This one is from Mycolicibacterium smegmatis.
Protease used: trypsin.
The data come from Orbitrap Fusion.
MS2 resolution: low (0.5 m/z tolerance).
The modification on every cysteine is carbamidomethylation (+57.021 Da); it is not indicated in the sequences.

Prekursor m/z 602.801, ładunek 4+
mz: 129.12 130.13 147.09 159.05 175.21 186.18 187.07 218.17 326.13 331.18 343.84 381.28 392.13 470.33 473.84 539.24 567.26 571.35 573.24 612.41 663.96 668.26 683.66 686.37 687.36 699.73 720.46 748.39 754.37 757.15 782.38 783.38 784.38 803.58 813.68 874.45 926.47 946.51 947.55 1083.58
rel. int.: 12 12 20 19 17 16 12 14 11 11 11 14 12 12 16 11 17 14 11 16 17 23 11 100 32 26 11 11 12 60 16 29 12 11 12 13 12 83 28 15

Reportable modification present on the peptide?
Modifications to report: none.

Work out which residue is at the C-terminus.
Arginine, R.

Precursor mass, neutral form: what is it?
(m/z − 1.00728) × 4 = 2407.175 Da.

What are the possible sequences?
IRDGEDPLDASGVHPESYPVVR [very high]

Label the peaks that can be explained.
686.37: b6; 946.51: y8; 757.15: y14 2+; 687.36: b6 13C; 783.38: b7; 947.55: y8 13C; 699.73: y13 2+; 668.26: b6-H2O; 175.21: y1; 663.96: y12 2+; 473.84: y8 2+; 1083.58: y9; 571.35: b5; 813.68: y15 2+; 470.33: y4; 784.38: b7 13C; 392.13: b7 2+; 343.84: b6 2+; 720.46: y6

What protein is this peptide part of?
RNA binding protein, contains S1 domain (Putative transcriptional accessory protein, RNA binding) (MSMEI_2765, I7G9M1), residues 567 to 588 (shared; other genes: 1).

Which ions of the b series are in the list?
b5, b6 and b7.

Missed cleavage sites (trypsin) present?
missed=1; after R2.

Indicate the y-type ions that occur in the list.
y1, y4, y6, y8, y9, y12, y13, y14 and y15.